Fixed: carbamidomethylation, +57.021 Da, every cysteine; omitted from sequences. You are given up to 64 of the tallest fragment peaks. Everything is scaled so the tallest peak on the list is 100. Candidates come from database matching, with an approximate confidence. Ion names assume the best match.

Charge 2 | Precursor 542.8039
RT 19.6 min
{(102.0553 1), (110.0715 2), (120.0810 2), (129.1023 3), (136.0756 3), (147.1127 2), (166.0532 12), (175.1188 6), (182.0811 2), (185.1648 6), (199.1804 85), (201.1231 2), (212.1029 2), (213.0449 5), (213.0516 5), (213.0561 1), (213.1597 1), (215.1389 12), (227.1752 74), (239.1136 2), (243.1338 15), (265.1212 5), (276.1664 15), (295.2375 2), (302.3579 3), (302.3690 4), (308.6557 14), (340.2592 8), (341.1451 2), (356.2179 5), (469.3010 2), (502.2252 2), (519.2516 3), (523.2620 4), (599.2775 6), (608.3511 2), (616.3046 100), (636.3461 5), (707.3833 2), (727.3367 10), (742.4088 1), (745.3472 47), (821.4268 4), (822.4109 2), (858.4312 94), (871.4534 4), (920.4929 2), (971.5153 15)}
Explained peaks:
616.3046 → y5
858.4312 → y7
199.1804 → a2
227.1752 → b2
745.3472 → y6
243.1338 → internal IE
276.1664 → y2
971.5153 → y8
308.6557 → y5++
215.1389 → internal IE-CO
727.3367 → y6-H2O
340.2592 → b3
175.1188 → y1
599.2775 → y5-NH3
356.2179 → internal LIE
519.2516 → y4
212.1029 → internal PN
502.2252 → y4-NH3
341.1451 → internal EPN
469.3010 → b4
102.0553 → imm(E)
First choice: ILIEPNETR
Chance of being right: 99%
PTMs: none; Elemental formula: C47H81N13O16; Calculated mass: 1083.5924 Da; Precursor mass error: +0.8 ppm; Share of listed intensity explained: 85%; Cleavages seen: 7 of 8; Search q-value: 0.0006; Precursor neutral mass: 1083.593 Da; Residues whose order the peaks leave open: N6-E7

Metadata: Origin (species): Legionella pneumophila. The protease here was trypsin. Instrument = Q Exactive; fragmentation = HCD.